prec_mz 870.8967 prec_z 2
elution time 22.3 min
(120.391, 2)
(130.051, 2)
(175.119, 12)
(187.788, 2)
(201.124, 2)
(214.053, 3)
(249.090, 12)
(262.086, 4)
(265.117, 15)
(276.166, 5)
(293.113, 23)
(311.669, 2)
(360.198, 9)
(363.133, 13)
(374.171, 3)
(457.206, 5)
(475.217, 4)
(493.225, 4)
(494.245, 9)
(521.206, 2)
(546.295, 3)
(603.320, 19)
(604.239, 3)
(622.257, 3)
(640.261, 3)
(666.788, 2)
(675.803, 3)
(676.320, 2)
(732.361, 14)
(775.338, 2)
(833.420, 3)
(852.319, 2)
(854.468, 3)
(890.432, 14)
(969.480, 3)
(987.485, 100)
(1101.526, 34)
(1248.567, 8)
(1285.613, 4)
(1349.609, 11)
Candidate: EYVTM[Oxidation]NPGTEGGGGVTR
Reliability: 0.99
PTMs: oxidation on M5; Theoretical neutral mass: 1739.7785 Da; Intensity explained: 88%; Backbone bonds with an ion: 11 of 16; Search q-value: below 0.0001; Protein match: Acyl-[acyl-carrier-protein]--UDP-N-acetylglucosamine O-acyltransferase (lpxA, A1B8X9); Location: 92-108; Organism: Paracoccus denitrificans; Order not fixed by the main ion series: E1-Y2, G8-T9, G12-V15
Fragment matches: 175.119 y1, 201.124 internal VT, 249.090 internal TM[Oxidation], 262.086 internal M[Oxidation]N, 265.117 a2, 276.166 y2, 293.113 b2, 363.133 internal TM[Oxidation]N, 374.171 b3-18, 475.217 b4-18, 493.225 b4, 494.245 y11(2+), 546.295 y6, 603.320 y7, 622.257 b5-18, 640.261 b5, 666.788 y14-17(2+), 732.361 y8, 890.432 y10, 969.480 y11-18, 987.485 y11, 1101.526 y12, 1248.567 y13, 1285.613 y14-64, 1349.609 y14

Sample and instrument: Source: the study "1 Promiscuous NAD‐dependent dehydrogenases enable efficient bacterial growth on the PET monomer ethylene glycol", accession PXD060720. The sample material stems from Paracoccus denitrificans SD1. The peptides come from proteins digested with trypsin. Acquisition details: instrument Orbitrap Exploris 480, fragmentation HCD.